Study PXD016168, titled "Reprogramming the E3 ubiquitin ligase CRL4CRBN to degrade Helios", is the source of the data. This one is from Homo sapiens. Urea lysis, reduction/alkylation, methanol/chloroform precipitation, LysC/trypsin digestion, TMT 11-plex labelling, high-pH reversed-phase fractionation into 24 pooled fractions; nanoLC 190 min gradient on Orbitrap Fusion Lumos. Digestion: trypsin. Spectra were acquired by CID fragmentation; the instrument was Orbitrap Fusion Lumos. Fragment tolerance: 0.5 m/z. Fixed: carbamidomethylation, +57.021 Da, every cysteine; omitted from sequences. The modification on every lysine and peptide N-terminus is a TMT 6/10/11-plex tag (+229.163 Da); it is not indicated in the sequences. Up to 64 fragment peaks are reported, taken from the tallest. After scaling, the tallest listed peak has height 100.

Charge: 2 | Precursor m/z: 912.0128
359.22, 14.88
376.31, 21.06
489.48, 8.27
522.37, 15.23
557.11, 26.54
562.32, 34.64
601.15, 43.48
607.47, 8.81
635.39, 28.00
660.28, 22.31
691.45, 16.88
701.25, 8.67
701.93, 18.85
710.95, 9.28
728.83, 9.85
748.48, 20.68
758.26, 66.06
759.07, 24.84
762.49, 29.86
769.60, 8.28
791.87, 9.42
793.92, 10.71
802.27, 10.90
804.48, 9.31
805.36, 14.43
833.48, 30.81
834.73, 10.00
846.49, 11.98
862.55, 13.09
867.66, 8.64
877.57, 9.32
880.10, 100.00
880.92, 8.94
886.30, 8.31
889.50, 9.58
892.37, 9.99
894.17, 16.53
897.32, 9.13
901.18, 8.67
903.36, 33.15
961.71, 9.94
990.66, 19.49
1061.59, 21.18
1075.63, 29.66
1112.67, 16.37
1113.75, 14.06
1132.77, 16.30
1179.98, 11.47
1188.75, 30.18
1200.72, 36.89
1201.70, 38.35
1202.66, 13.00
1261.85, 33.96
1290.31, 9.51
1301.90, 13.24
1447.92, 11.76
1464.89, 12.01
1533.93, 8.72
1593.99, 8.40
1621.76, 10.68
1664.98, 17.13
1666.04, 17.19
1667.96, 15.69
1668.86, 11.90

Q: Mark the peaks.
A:
376.31 y1+ +K
562.32 y2+ +W
691.45 y3+ +E
762.49 y4+ +A
833.48 y5+ +A
961.71 y6+ +Q
1075.63 y7+ +N
1188.75 y8+ +L
1301.90 y9+ +L
1464.89 y10+ +Y
359.22 b1+ +E
522.37 b2+ +Y
635.39 b3+ +L
748.48 b4+ +L
862.55 b5+ +N
990.66 b6+ +Q
1061.59 b7+ +A
1132.77 b8+ +A
1261.85 b9+ +E
607.47 a3+
903.36 p-H2O++

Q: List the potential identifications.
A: EYLLNQAAEWK
Probability: 99%
Also possible: none

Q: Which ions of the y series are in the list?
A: y1, y2, y3, y4, y5, y6, y7, y8, y9 and y10.

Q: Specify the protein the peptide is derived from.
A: Beta-taxilin (TXLNB, Q8N3L3), residues 333 to 343.

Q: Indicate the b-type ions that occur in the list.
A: b1, b2, b3, b4, b5, b6, b7, b8 and b9.

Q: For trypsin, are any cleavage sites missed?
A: No missed cleavages.